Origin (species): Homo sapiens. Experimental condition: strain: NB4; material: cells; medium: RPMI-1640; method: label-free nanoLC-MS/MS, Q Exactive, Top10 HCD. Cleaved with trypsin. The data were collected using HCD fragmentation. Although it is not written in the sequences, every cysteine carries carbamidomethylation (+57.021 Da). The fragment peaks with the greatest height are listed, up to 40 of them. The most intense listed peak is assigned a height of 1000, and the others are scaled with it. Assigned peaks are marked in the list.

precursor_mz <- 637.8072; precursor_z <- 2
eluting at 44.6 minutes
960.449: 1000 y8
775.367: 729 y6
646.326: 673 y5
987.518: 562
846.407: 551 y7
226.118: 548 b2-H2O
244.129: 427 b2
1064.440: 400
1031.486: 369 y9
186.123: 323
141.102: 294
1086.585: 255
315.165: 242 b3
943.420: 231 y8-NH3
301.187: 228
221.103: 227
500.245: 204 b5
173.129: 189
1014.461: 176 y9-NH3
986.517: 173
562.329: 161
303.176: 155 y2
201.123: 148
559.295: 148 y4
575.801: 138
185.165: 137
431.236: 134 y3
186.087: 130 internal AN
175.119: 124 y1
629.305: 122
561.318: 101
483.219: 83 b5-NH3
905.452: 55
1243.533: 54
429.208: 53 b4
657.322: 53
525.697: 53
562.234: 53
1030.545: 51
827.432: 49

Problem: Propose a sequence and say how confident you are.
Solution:
- [Carbamyl]-SLANAESQQQR (99%)

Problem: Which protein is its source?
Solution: GPN-loop GTPase 1 (GPN1, Q9HCN4), residues 279 to 289.

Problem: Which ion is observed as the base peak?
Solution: m/z 960.449 is due to y8, that is, the last 8 residues (NAESQQQR), charge 1+.